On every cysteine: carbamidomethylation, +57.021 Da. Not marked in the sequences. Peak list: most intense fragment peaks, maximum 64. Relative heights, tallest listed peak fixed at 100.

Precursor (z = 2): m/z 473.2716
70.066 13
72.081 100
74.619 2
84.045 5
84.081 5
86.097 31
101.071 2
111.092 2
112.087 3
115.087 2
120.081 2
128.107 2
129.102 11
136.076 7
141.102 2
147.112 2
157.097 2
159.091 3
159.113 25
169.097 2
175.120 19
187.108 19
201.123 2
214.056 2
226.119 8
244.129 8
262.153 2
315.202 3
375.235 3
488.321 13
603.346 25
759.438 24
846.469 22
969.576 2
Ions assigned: Imm-V 72.081, Imm-L/I 86.097, y5 603.346, a2 159.113, y7 759.438, y8 846.469, b2 187.108, y1 175.120, y4 488.321, int GV-CO 129.102, b3-H2O 226.119, b3 244.129, Imm-R-NH3 112.087, y3 375.235, int GV 157.097, b2-H2O 169.097, y2 262.153, int LS 201.123
Suggested sequence: VSGVDILSR 99%
Matched intensity: 85%; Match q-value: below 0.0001; Protein match: UDP-N-acetylglucosamine 1-carboxyvinyltransferase (murA, A0ACD4B1I0); Protein positions: 427-435

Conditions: Sampled organism(s): Microbacterium sp. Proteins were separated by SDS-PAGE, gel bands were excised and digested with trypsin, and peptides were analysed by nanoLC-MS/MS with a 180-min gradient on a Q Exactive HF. The sample: strain: HG3. enzyme=trypsin. MS used: Q Exactive HF.